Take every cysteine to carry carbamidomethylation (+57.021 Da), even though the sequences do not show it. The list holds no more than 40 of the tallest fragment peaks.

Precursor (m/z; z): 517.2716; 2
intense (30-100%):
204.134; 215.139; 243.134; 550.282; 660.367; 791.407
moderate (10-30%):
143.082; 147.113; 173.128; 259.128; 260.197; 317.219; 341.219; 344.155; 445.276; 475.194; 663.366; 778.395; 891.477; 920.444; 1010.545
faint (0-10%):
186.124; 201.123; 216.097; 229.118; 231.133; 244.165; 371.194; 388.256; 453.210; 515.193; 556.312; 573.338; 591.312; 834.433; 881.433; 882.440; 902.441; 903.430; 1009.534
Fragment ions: y1 +K 147.113, y2 +G 204.134, y3 +I 317.219, y4 +A 388.256, y5 +G 445.276, y6 +Q 573.338, y7 +S 660.367, y8 +M 791.407, y9 +E 920.444, b2 +LE 243.134, y2-H2O 186.124, y6-NH3 556.312, y9-H2O 902.441, y9-NH3 903.430, a2 215.139, int. SQ 216.097, int. SQGA 344.155
Likeliest peptide: LEMSQGAIGK - 99%
Mods: none
Error: +1.2 ppm
Intensity explained: 63%
Protein match: Arginine--tRNA ligase (argS, Q6MLI2)

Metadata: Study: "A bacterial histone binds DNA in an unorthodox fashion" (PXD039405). Recorded for this sample: organism: Bdellovibrio bacteriovorus; material: cells; extract: whole cell extract; method: Q Exactive, HCD, 120 min gradient. The protease here was trypsin. Note that fragmentation was by HCD.